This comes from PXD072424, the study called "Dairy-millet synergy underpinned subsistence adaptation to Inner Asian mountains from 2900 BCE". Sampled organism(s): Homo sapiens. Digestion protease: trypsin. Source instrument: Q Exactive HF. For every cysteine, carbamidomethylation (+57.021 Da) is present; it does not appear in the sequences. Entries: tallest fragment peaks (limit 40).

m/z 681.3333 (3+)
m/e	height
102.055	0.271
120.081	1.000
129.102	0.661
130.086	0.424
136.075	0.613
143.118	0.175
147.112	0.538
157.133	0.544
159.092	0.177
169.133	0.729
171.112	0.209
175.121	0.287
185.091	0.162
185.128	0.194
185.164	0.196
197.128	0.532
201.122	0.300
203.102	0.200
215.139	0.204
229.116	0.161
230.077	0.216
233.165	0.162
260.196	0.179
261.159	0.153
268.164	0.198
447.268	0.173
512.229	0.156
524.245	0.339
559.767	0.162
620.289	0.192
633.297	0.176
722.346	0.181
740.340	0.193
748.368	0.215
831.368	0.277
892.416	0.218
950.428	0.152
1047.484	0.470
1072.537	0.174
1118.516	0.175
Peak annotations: 147.112 is y(1) +K; 447.268 is y(4) +SRG; 748.368 is y(6) +WD; 950.428 is y(8) +SD; 1047.484 is y(9) +P; 524.245 is y(9)++; 1118.516 is y(10) +A; 559.767 is y(10)++; 831.368 is y(15)++; 185.128 is b(2) +AI; 129.102 is y(1)-H2O; 130.086 is y(1)-NH3; 157.133 is a(2); 268.164 is int. PVA; 159.092 is Imm-W
Hits:
1. AIPVAQ[+0.9840]DLN[+0.9840]APSDWDSRGK, 85%
Monoisotopic mass: 2040.9752 Da
Precursor error: +1.4 ppm
Bonds covered: 8 of 18
Protein match: Osteopontin (SPP1, P10451)
Residues: 204-222
Neutral mass: 2040.978 Da
Order taken from the database: A1-I2, P3-V4, A5-N9, S12-D13, W14-D15, S16-G18